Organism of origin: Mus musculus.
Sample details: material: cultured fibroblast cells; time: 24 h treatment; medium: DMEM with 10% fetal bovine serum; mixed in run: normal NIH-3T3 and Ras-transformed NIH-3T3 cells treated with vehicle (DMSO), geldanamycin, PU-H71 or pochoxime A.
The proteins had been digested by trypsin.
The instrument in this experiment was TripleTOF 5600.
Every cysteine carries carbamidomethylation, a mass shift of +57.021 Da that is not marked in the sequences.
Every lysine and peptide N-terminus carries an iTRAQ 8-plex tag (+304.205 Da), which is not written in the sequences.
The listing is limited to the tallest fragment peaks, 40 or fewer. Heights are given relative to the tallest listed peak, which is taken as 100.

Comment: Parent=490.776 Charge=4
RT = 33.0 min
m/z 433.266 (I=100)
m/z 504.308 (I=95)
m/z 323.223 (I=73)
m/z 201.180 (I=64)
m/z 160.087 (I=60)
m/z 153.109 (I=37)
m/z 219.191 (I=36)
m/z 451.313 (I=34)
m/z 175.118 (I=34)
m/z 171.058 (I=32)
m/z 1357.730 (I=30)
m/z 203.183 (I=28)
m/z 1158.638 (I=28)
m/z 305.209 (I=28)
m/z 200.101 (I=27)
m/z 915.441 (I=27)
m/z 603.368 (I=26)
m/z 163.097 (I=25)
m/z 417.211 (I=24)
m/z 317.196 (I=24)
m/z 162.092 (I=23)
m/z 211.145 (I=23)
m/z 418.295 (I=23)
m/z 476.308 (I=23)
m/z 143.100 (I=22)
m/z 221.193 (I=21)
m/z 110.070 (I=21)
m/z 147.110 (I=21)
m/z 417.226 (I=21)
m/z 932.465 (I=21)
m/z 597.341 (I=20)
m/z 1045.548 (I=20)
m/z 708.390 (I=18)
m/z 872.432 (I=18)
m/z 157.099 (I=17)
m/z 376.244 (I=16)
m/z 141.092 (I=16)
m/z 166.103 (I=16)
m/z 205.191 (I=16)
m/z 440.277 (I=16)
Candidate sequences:
* QAVAQILPFRDQNR (almost certain)
Mods: only the fixed ones; Calculated mass: 1959.0957 Da; Explained intensity: 37%; Bond coverage: 8 of 13; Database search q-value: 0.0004; Source protein: GDH/6PGL endoplasmic bifunctional protein (H6pd, Q8CFX1); Taxon: Mus musculus; Measured neutral mass: 1959.075 Da; Stretches of unproven order: A4-Q5, P8-D11, Q12-N13
Annotation: 175.12 y1; 305.21 tag ion; 417.23 y3; 433.27 b1; 476.31 a2; 504.31 b2; 603.37 b3; 915.44 y7-NH3; 932.47 y7; 1045.55 y8; 1158.64 y9; 1357.73 y11